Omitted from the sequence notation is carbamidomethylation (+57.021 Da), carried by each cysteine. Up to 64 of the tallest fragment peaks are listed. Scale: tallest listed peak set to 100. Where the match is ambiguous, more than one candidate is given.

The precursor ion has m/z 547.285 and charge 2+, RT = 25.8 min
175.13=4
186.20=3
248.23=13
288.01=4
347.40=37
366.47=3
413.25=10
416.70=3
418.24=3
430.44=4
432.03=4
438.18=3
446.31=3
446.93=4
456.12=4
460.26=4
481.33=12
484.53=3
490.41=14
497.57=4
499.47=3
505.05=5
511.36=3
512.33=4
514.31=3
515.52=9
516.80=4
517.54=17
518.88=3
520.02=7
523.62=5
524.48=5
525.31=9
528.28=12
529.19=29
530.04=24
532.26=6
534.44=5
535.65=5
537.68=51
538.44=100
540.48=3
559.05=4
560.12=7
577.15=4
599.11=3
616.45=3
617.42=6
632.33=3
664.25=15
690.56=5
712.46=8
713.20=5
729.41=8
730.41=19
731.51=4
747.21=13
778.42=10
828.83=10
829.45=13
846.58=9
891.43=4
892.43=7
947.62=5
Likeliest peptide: GGSNNFGIVTK, 99%
Modified residues: none | Chemical formula: C47H76N14O16 | Bond coverage: 9 of 10 | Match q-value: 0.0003 | Measured neutral mass: 1092.555 Da | Residues whose order the peaks leave open: none
Assigned peaks:
175.13=4 "?"
186.20=3 "?"
248.23=13 "y2"
288.01=4 "?"
347.40=37 "y3"
366.47=3 "?"
413.25=10 "b5-NH3"
416.70=3 "?"
418.24=3 "?"
430.44=4 "?"
432.03=4 "?"
438.18=3 "?"
446.31=3 "?"
446.93=4 "?"
456.12=4 "?"
460.26=4 "y4"
481.33=12 "y9-H2O 2+"
484.53=3 "?"
490.41=14 "y9 2+"
497.57=4 "?"
499.47=3 "y5-H2O"
505.05=5 "?"
511.36=3 "?"
512.33=4 "?"
514.31=3 "?"
515.52=9 "?"
516.80=4 "?"
517.54=17 "y5"
518.88=3 "?"
520.02=7 "?"
523.62=5 "?"
524.48=5 "?"
525.31=9 "?"
528.28=12 "?"
529.19=29 "?"
530.04=24 "?"
532.26=6 "?"
534.44=5 "?"
535.65=5 "?"
537.68=51 "?"
538.44=100 "prec-H2O 2+"
540.48=3 "?"
559.05=4 "?"
560.12=7 "?"
577.15=4 "b6"
599.11=3 "?"
616.45=3 "?"
617.42=6 "?"
632.33=3 "?"
664.25=15 "y6"
690.56=5 "?"
712.46=8 "?"
713.20=5 "?"
729.41=8 "b8-H2O"
730.41=19 "b8-NH3"
731.51=4 "b8-NH3 13C"
747.21=13 "b8"
778.42=10 "y7"
828.83=10 "?"
829.45=13 "b9-NH3"
846.58=9 "b9"
891.43=4 "?"
892.43=7 "y8"
947.62=5 "b10"

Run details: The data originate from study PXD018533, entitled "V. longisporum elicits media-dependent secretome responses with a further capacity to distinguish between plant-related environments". Biological source: Verticillium longisporum. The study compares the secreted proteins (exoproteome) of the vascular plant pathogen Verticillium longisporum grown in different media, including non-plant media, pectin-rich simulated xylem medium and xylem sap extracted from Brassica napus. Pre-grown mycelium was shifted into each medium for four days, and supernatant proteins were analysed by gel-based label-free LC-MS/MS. The sample: strain: Vl43; material: culture supernatant (exoproteome); medium: simulated xylem medium; time: 4 days in test medium after 4 days pre-culture. The enzyme used for digestion was trypsin. Recorded with CID fragmentation (instrument: LTQ Orbitrap Velos). Fragment m/z values are accurate only to about 0.5.